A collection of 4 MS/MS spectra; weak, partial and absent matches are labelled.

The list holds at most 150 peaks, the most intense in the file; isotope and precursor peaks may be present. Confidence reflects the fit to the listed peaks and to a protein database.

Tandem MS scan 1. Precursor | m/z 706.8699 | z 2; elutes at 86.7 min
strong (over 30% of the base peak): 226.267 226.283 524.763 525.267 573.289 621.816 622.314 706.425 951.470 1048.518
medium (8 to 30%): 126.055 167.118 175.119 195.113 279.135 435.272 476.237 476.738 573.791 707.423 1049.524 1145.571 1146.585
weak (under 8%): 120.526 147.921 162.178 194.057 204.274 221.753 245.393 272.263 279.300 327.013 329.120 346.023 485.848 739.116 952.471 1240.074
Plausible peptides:
1. AVPPPPGW[+3.9949]GDFLR | 85%
PTMs: oxidation to kynurenine on W8 | Mass error: +0.3 ppm
Fragment ions: 167.118 = internal-PP-CO | 175.119 = y1 | 195.113 = internal-PP | 435.272 = y3 | 476.237 = y8(2+) | 476.738 = y8(2+) M+1 | 524.763 = y9(2+) | 525.267 = y9(2+) M+1 | 573.289 = y10(2+) | 573.791 = y10(2+) M+1 | 621.816 = y11(2+) | 622.314 = y11(2+) M+1 | 951.470 = y8 | 952.471 = y8 M+1 | 1048.518 = y9 | 1049.524 = y9 M+1 | 1145.571 = y10

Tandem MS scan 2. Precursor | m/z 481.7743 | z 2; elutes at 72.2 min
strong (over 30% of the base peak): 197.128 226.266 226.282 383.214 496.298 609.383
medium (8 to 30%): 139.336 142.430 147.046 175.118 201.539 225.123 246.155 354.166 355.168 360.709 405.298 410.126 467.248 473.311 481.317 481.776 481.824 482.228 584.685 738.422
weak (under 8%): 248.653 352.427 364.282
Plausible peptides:
1. [-18.0106]-ELELIHAR | 70%
Fragment ions: 175.118 = y1 | 197.128 = a2 | 225.123 = b2 | 246.155 = y2 | 248.653 = y4(2+) | 354.166 = b3 | 355.168 = b3 M+1 | 360.709 = y6-H2O(2+) | 383.214 = y3 | 467.248 = b4 | 481.776 = precursor(2+) | 496.298 = y4 | 609.383 = y5 | 738.422 = y6

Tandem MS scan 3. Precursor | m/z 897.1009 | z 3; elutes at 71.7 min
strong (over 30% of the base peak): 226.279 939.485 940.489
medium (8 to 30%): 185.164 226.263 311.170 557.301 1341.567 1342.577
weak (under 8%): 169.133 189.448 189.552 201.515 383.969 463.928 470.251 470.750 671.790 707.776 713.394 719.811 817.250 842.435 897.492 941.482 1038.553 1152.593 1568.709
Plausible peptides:
1. VLC[+57.0215]ASDDAHGTVDPVNVPEGVPVGER | 90%
PTMs: carbamidomethylation on C3 | Mass error: -0.2 ppm
Fragment ions: 185.164 = a2 | 311.170 = internal-PVN | 470.251 = y9(2+) | 557.301 = y5 | 713.394 = y7 | 719.811 = b14(2+) | 842.435 = y8 | 939.485 = y9 | 940.489 = y9 M+1 | 1038.553 = y10 | 1152.593 = y11 | 1341.567 = b13 | 1342.577 = b13 M+1

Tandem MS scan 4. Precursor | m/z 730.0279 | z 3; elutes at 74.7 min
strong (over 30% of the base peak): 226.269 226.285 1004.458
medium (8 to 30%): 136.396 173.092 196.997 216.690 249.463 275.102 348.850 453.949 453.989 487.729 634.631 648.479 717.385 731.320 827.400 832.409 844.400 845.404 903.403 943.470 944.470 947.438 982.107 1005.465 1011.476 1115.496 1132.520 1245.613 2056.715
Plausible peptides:
1. SDGVKDELVLQGN[+0.9840]DLENVSR | 90%
PTMs: deamidation on N13 | Mass error: -1.7 ppm
Fragment ions: 717.385 = y6 | 832.409 = y7 | 844.400 = b8 | 845.404 = b8 M+1 | 943.470 = b9 | 944.470 = b9 M+1 | 947.438 = y8 | 1004.458 = y9 | 1005.465 = y9 M+1 | 1115.496 = y10-NH3 | 1132.520 = y10

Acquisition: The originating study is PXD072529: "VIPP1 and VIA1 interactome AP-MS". The study's record names Synechocystis sp. PCC 6803 and Chlamydomonas reinhardtii. Digitonin lysis, anti-VIPP1 (Protein A Dynabeads) or anti-FLAG M2 immunoprecipitation, SDS-PAGE, in-gel reduction, alkylation and trypsin digestion; nano-LC C18 with Orbitrap Exploris 480 FAIMS DDA or Orbitrap Astral DIA. Sample details: extract: co-immunoprecipitation eluate, in-gel trypsin digest. Enzymatic digestion was performed using trypsin. Fragmentation = HCD.